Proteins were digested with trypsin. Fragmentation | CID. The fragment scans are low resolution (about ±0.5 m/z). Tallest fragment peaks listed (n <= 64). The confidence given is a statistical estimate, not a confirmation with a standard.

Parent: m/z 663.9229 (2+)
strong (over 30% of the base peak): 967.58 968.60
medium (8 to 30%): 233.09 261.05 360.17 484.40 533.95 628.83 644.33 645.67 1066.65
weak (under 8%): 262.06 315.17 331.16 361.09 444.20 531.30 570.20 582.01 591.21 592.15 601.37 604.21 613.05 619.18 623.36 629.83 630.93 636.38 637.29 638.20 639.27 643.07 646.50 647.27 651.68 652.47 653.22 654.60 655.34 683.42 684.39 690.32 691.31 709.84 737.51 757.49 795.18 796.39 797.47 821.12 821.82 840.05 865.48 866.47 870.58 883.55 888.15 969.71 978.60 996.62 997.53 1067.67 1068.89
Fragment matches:
331.16  y3
444.20  y4
531.30  y5
644.33  y6
757.49  y7
967.58  y9
484.40  y9²⁺
1066.65  y10
533.95  y10²⁺
261.05  b2
360.17  b3
570.20  b5
683.42  b6
796.39  b7
883.55  b8
996.62  b9
865.48  b8-H2O
978.60  b9-H2O
233.09  a2
361.09  b3 13C
684.39  b6 13C
797.47  b7 13C
866.47  b8-H2O 13C
968.60  y9 13C
997.53  b9 13C
1067.67  y10 13C
Assignment: IFVPLILSLPSK
Certainty: confident
Monoisotopic mass: 1325.8323 Da; Precursor mass error: -0.8 ppm; Cleavages seen: 7 of 11; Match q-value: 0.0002; Stretches of unproven order: I1-F2, P4-L5, P10-K12